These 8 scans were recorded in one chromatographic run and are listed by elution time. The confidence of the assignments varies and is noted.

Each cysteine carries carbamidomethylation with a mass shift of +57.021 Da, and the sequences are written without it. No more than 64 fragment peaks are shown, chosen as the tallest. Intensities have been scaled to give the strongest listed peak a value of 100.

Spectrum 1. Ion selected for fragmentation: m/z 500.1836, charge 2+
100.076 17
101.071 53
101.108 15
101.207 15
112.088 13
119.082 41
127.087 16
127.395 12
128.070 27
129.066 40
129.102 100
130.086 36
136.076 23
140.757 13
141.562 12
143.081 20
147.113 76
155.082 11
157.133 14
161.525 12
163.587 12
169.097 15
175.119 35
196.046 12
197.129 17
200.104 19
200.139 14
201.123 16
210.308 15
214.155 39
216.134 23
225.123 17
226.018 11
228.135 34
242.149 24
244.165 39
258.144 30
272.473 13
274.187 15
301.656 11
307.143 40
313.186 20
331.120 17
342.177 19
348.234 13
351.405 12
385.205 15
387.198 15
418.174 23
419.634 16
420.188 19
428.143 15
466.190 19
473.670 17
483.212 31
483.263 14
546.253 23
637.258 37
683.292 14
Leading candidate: unassigned

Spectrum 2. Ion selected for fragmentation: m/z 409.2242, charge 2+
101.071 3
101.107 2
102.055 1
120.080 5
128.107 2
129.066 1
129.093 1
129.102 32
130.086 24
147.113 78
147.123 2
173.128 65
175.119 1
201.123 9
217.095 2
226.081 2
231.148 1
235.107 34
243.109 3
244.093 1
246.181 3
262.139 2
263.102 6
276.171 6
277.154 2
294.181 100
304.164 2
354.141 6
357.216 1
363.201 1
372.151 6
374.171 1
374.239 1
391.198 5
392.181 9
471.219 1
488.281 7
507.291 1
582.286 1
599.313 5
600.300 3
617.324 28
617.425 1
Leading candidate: SLENQVK, probability 90%
PTMs: none; Molecular formula: C34H60N10O13; Theoretical neutral mass: 816.4341 Da; Protein: Kinesin-like calmodulin-binding protein (AXG93_4225s1170, A0A176WSK4)
Fragment assignments:
147.11 → y1
246.18 → y2
374.24 → y3
488.28 → y4
617.32 → y5
201.12 → b2
129.10 → y1-18
130.09 → y1-17
357.22 → y3-17
599.31 → y5-18
600.30 → y5-17
173.13 → a2
226.08 → int(EN-18)
243.11 → int(NQ)
244.09 → int(EN)
354.14 → int(ENQ-18)
372.15 → int(ENQ)
471.22 → int(ENQV)
101.07 → immonium Q
101.11 → immonium K
102.06 → immonium E

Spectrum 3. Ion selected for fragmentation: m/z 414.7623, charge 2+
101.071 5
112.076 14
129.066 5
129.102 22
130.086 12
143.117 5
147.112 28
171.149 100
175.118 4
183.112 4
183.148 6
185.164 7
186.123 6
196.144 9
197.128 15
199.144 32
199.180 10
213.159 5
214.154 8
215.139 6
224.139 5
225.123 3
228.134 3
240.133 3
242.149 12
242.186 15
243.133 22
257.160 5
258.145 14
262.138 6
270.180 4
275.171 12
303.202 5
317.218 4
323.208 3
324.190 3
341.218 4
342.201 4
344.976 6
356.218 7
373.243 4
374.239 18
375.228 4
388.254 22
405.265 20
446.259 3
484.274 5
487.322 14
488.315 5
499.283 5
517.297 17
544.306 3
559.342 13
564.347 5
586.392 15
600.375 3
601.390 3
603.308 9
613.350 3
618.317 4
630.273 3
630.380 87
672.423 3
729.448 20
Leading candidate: VVLELQK, probability 90%; else VLELVQK, probability 10%
PTMs: none; Molecular formula: C38H69N9O11; Theoretical neutral mass: 827.5117 Da; Protein: PDZ domain-containing protein (AXG93_601s1100, A0A176WN46)
Fragment assignments (top candidate):
147.11 → y1
275.17 → y2
388.25 → y3
517.30 → y4
630.38 → y5
729.45 → y6
199.14 → b2
129.10 → y1-18
130.09 → y1-17
257.16 → y2-18
258.15 → y2-17
499.28 → y4-18
613.35 → y5-17
171.15 → a2
185.16 → int(VL-28)
213.16 → int(VL)
215.14 → int(LE-28)
225.12 → int(LE-18)
243.13 → int(LE)
324.19 → int(VLE-18)
342.20 → int(VLE)
356.22 → int(LEL)
484.27 → int(LELQ)
101.07 → immonium Q
Probably mixed in: QIVIAGVK/2 at m/z 414.27, with b2 242.15, y3 303.20, b3 341.22, y4 374.24, y5 487.32, y6 586.39

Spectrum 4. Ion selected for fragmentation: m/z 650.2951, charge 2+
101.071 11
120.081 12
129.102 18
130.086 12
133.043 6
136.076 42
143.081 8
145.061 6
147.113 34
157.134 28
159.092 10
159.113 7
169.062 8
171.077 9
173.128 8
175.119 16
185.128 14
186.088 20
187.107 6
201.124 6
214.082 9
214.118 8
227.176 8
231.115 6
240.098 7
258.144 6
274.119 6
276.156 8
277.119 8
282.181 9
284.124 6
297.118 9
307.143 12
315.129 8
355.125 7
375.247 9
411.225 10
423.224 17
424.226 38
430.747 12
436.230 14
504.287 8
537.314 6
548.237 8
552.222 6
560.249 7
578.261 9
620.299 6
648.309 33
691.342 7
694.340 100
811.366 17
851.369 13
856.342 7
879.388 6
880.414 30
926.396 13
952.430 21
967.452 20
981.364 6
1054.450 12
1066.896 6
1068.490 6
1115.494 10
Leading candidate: GSSTSWPADTYK, probability 95%
PTMs: none; Molecular formula: C57H82N14O21; Theoretical neutral mass: 1298.5779 Da
Fragment assignments:
147.11 → y1
411.23 → y3
694.34 → y6
880.41 → y7
967.45 → y8
1068.49 → y9
578.26 → y10^2
145.06 → b2
129.10 → y1-18
130.09 → y1-17
214.08 → b3-18
315.13 → b4-18
284.12 → int(PAD)
548.24 → int(PADTY)
136.08 → immonium Y
159.09 → immonium W

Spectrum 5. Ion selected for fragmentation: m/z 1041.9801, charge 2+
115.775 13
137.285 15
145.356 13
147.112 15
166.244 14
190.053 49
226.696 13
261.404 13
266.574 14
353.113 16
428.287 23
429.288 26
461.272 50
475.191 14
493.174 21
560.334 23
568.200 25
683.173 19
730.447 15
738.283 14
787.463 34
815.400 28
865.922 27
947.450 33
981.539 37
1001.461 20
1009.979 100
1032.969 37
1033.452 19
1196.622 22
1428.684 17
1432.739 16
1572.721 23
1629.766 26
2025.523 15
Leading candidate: (+42.01)-M(+15.99)YTGGSTMSQGHGAVVSNLK, probability 99%
PTMs: acetylation on the N-terminus and oxidation on M1; Molecular formula: C86H139N25O31S2; Theoretical neutral mass: 2081.9510 Da; Protein: Survival protein SurE-like phosphatase/nucleotidase domain-containing protein (AXG93_2931s1500, A0A176VVX2)
Fragment assignments:
147.11 → y1
461.27 → y4
560.33 → y5
730.45 → y7
787.46 → y8
981.54 → y10
1196.62 → y12
1629.77 → y17
815.40 → y17^2
865.92 → y18^2
947.45 → y19^2
190.05 → b1
353.11 → b2
568.20 → b5
493.17 → b4-18
738.28 → b7-18
1009.98 → precursor-64^2
1032.97 → precursor-18^2
1033.45 → precursor-17^2

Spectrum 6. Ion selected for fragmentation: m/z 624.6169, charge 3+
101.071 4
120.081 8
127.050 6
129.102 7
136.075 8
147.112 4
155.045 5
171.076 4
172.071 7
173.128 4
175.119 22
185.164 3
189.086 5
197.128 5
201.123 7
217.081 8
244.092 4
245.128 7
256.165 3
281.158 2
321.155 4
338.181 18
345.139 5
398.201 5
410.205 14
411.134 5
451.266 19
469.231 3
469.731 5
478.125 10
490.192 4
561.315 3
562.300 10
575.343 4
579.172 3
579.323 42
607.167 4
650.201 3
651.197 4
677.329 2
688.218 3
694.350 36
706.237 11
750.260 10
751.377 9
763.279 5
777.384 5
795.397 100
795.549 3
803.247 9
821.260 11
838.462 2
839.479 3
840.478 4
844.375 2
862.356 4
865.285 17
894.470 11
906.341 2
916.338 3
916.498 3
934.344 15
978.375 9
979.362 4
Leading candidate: unassigned

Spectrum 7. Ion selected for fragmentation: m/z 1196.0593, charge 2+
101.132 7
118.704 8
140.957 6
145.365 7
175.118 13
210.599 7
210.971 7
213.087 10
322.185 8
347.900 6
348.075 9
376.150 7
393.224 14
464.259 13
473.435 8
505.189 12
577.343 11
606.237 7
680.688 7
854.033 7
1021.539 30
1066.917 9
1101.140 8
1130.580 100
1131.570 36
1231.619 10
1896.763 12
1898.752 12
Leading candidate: no confident match

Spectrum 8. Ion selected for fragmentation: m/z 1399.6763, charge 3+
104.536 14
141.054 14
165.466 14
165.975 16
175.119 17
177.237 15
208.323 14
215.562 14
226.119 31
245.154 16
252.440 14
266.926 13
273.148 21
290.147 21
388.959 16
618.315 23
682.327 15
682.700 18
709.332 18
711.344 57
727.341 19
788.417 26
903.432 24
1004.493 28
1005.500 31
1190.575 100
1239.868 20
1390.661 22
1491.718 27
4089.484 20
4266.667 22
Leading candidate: no confident match

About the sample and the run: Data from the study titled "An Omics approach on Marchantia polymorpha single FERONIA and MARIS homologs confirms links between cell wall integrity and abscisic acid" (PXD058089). Material from Marchantia polymorpha was analysed. Digestion protease: trypsin. These are HCD spectra acquired on Q Exactive Plus.